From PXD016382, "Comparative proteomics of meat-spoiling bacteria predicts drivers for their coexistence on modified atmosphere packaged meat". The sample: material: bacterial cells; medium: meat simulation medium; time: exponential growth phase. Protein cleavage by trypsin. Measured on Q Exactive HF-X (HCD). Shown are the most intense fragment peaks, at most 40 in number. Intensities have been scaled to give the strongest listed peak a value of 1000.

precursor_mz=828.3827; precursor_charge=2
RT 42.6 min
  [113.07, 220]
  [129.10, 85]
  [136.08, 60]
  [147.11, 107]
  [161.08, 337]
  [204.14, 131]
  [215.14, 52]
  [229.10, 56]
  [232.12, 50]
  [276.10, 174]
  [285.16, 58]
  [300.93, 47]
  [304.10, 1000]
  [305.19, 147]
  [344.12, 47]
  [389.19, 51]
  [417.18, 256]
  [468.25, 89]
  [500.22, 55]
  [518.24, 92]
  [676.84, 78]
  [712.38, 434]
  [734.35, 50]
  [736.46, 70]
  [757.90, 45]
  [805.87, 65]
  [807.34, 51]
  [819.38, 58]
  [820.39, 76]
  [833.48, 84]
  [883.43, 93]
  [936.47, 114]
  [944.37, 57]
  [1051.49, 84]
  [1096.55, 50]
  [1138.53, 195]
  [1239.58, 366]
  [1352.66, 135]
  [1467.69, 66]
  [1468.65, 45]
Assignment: (cam)-MDITSDSHPFYTGK [0.70] or M(cam)DITSDSHPFYTGK [0.20]
Neutral mass: 1654.751 Da
Assignments for the leading candidate: 147.11: y1; 204.14: y2; 305.19: y3; 468.25: y4; 712.38: y6; 936.47: y8; 1051.49: y9; 1138.53: y10; 1239.58: y11; 1352.66: y12; 676.84: y12++; 1467.69: y13; 734.35: y13++; 304.10: b2; 417.18: b3; 518.24: b4; 129.10: y1-H2O; 500.22: b4-H2O; 161.08: a1; 276.10: a2; 389.19: a3; 819.38: prec-H2O++; 215.14: int IT; 136.08: imm Y